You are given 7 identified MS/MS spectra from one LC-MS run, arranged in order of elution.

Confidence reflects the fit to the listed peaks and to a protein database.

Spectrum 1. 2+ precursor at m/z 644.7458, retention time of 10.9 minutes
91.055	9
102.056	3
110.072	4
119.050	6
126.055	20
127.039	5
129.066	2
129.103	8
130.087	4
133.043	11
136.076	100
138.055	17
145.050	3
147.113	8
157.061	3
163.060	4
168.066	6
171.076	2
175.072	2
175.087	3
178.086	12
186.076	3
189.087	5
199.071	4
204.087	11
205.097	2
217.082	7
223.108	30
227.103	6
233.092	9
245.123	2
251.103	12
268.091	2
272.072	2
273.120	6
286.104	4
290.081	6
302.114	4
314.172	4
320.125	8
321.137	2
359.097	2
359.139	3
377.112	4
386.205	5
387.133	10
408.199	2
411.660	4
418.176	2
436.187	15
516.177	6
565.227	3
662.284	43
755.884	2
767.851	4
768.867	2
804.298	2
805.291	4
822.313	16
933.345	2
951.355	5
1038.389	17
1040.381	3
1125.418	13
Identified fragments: 136.076 (immonium Y); 662.284 (y5+); 223.108 (a2+); 1038.389 (y8+); 822.313 (y6+); 436.187 (y3+); 1125.418 (y9+); 251.103 (b2+); 133.043 (immonium C(cam)); 387.133 (internal-EC(+57.02)P); 233.092 (b2-H2O+); 147.113 (y1+); 320.125 (b3-H2O+); 129.103 (y1-H2O+); 217.082 (internal-SE); 516.177 (internal-EC(+57.02)PE); 227.103 (internal-PE); 290.081 (internal-EC(+57.02)); 951.355 (y7+); 189.087 (internal-SE-CO); 411.660 (y6++); 805.291 (y6-NH3+); 130.087 (y1-NH3+); 377.112 (internal-SEC(+57.02)); 199.071 (internal-SE-H2O); 157.061 (internal-SS-H2O); 565.227 (y4+); 102.056 (immonium E); 175.072 (internal-SS); 272.072 (internal-EC(+57.02)-H2O); 804.298 (y6-H2O+); 933.345 (y7-H2O+); 418.176 (y3-H2O+)
Suggested sequence: YSSEC(+57.02)PEC(+57.02)EK, near certain, 99%
Modified residues: carbamidomethylation on C5 and carbamidomethylation on C8

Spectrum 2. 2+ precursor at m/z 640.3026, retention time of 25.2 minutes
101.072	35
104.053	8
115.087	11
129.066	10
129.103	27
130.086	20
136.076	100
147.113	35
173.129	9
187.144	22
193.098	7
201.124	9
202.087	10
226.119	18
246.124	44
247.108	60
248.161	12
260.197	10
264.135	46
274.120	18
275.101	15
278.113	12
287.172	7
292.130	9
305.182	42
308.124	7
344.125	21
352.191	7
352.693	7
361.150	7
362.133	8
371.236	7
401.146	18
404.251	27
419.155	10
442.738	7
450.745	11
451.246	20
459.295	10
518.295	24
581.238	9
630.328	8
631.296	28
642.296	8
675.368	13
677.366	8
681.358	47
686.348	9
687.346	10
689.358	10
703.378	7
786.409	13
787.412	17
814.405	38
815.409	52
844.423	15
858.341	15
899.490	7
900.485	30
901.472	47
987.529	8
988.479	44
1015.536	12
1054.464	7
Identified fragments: 136.076 (immonium Y); 681.358 (y6+); 264.135 (a2+); 988.479 (y9+); 305.182 (y3+); 147.113 (y1+); 101.072 (a1+); 631.296 (precursor-H2O++); 129.103 (y1-H2O+); 404.251 (y4+); 518.295 (y5+); 130.086 (y1-NH3+); 274.120 (b2-H2O+); 844.423 (y7+); 858.341 (b7-H2O+); 275.101 (b2-NH3+); 278.113 (internal-YN); 248.161 (y2+); 419.155 (b4-NH3+); 292.130 (b2+); 581.238 (b5-H2O+); 362.133 (b3-NH3+); 308.124 (internal-YSG); 361.150 (b3-H2O+); 287.172 (y3-H2O+)
Suggested sequence: QYSGYYNVGTK, near certain, 99%
Modified residues: none

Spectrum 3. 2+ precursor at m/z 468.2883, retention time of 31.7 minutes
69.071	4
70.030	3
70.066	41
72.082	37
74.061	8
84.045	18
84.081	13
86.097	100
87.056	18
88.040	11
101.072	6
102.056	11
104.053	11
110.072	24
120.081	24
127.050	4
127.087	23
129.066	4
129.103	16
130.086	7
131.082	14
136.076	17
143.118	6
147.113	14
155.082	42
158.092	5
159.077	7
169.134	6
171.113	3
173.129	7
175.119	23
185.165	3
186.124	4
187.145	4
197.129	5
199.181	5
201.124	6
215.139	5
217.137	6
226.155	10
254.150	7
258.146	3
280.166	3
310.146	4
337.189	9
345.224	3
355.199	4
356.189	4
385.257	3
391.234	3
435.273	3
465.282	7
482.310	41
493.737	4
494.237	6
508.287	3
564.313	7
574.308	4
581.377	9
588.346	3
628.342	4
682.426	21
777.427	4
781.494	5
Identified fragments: 86.097 (immonium L/I); 155.082 (b2+); 482.310 (y4+); 70.066 (immonium P); 72.082 (immonium V); 127.087 (a2+); 175.119 (y1+); 682.426 (y6+); 226.155 (a3+); 581.377 (y5+); 337.189 (b4-H2O+); 74.061 (immonium T); 254.150 (b3+); 173.129 (internal-VT-CO); 465.282 (y4-NH3+); 169.134 (internal-PV-CO); 201.124 (internal-VT); 197.129 (internal-PV); 781.494 (y7+); 158.092 (y1-NH3+); 355.199 (b4+); 385.257 (y3+)
Suggested sequence: GPVTVPPLR, near certain, 99%
Modified residues: none

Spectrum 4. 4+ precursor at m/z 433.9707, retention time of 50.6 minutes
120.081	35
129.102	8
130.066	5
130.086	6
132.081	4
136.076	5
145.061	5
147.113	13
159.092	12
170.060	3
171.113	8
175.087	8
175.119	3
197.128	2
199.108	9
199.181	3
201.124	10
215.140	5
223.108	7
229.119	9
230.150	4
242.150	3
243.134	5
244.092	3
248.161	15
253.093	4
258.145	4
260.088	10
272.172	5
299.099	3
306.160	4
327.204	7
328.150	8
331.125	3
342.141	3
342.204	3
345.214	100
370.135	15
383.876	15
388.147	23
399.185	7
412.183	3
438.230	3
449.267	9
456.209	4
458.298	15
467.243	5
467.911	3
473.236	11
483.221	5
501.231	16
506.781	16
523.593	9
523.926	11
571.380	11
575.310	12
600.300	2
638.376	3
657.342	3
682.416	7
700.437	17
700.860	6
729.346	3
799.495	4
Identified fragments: 120.081 (immonium F); 506.781 (y8++); 383.876 (y9+++); 575.310 (y9++); 159.092 (immonium W); 449.267 (y7++); 136.076 (immonium Y); 467.243 (y11+++); 272.172 (y2+); 306.160 (a2+); 438.230 (y10+++); 175.119 (y1+); 638.376 (y5-NH3+)
Suggested sequence: FWSYHDIENIRPR, near certain, 99%
Modified residues: none

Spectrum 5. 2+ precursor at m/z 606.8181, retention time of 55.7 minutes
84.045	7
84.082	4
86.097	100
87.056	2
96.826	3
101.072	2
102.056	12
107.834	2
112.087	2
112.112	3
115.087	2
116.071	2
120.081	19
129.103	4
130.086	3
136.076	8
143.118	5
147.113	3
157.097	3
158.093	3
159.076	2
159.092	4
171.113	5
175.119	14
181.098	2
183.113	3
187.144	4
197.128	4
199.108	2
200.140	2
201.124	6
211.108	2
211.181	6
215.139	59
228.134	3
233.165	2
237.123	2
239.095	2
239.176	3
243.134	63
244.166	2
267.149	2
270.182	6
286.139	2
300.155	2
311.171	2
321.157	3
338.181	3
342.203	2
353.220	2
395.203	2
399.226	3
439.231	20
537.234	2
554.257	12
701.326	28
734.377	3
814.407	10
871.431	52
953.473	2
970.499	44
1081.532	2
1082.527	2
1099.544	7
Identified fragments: 86.097 (immonium L/I); 243.134 (b2+); 215.139 (a2+); 871.431 (y7+); 970.499 (y8+); 701.326 (y5+); 439.231 (y3+); 120.081 (immonium F); 175.119 (y1+); 554.257 (y4+); 102.056 (immonium E); 814.407 (y6+); 136.076 (immonium Y); 1099.544 (y9+); 84.045 (immonium E-H2O); 270.182 (internal-VGL); 171.113 (internal-GL); 143.118 (internal-GL-CO); 129.103 (internal-VG-CO); 321.157 (y2-NH3+); 338.181 (y2+); 399.226 (b4+); 157.097 (internal-VG); 158.093 (y1-NH3+); 1082.527 (y9-H2O+ isotope); 286.139 (internal-EVG); 1081.532 (y9-H2O+); 953.473 (y8-NH3+); 342.203 (b3+); 112.087 (immonium R-NH3); 537.234 (y4-NH3+)
Suggested sequence: LEVGLFDTYR, near certain, 99%
Modified residues: none

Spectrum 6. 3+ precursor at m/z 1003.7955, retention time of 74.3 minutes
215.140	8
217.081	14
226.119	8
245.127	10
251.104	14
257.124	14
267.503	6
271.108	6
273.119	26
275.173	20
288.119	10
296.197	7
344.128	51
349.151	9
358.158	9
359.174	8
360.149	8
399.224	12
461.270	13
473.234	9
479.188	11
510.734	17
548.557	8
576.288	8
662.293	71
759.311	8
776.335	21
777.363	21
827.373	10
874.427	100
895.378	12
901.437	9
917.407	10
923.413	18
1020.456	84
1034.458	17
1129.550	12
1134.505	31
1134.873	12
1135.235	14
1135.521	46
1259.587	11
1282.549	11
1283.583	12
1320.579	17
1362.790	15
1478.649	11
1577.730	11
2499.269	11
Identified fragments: 1020.456 (y8+); 662.293 (y5+); 1134.505 (y9+); 273.119 (b3+); 776.335 (y6+); 923.413 (y7+); 510.734 (y8++); 1320.579 (y10+); 1478.649 (y12+); 245.127 (a3+); 473.234 (b5+); 358.158 (internal-DEL); 360.149 (internal-SNGT); 359.174 (internal-NPF); 759.311 (y6-NH3+)
Suggested sequence: SGQISSDELQTALSNGTWNPFNPETC(+57.02)R, very likely, 90%
Modified residues: carbamidomethylation on C26

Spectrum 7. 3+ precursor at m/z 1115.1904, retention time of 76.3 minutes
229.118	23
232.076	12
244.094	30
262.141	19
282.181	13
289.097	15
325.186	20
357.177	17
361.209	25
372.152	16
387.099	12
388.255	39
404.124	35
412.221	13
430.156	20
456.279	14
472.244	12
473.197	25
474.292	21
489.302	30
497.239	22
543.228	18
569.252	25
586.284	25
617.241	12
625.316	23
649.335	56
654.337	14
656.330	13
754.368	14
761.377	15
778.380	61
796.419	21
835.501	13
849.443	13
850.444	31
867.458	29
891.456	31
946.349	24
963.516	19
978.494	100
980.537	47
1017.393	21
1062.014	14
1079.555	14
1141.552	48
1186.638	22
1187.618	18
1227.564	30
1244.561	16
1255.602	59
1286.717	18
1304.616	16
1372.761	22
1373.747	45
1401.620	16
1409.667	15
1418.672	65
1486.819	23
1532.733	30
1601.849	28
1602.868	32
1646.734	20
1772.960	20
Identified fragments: 978.494 (y9+); 1418.672 (y12+); 778.380 (y7+); 1255.602 (y11+); 649.335 (y6+); 1141.552 (y10+); 980.537 (b9+); 388.255 (y4+); 404.124 (internal-C(+57.02)QD); 891.456 (y8+); 850.444 (b8-NH3+); 244.094 (internal-EN); 489.302 (y5+); 867.458 (b8+); 586.284 (b5+); 473.197 (internal-TQEN); 569.252 (b5-NH3+); 625.316 (internal-PLALDD); 229.118 (internal-LD); 796.419 (b7+); 325.186 (b3-H2O+); 430.156 (internal-DDQA); 963.516 (b9-NH3+); 357.177 (internal-QDL); 1401.620 (y12-NH3+); 372.152 (internal-QEN); 289.097 (internal-C(+57.02)Q); 1409.667 (b13+); 849.443 (b8-H2O+); 282.181 (internal-PLA); 472.244 (b4+); 232.076 (internal-AC(+57.02))
Suggested sequence: LTQENPLALDDQAC(+57.02)QDLYNYSLEC(+57.02)TGLAK, near certain, 99%
Modified residues: carbamidomethylation on C14 and carbamidomethylation on C24

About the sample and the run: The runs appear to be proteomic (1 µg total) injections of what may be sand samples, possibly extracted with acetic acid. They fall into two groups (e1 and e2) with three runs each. Apparently 1 µg total protein injected on a Q Exactive with a 12 cm column at room temperature; acetic acid may have been used in extraction. Enzyme: trypsin. Fragmentation used: HCD.